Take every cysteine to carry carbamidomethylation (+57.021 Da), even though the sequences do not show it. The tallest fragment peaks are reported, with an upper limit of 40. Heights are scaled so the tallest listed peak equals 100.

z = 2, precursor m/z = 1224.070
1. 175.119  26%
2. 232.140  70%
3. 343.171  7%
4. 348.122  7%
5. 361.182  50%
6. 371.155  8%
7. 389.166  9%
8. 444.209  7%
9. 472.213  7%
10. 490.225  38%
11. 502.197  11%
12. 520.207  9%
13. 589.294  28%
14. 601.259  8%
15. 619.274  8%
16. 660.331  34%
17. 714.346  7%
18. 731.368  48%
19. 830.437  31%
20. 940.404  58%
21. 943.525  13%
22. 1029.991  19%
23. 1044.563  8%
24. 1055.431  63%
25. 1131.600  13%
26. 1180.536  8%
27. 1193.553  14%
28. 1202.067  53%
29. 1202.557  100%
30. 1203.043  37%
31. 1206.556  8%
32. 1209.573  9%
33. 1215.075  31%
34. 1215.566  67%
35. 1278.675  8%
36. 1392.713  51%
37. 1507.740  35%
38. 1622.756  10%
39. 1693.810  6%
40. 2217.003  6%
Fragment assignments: no assignments
Ranking: not identified

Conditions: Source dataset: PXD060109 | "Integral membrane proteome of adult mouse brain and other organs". Sample species: Mus musculus. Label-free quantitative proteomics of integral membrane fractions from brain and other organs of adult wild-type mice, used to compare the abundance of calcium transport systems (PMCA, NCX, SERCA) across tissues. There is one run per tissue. Experimental condition: genotype: wild type; material: skeletal muscle; extract: integral membrane fraction (carbonate-extracted); time: adult. The peptides come from proteins digested with trypsin.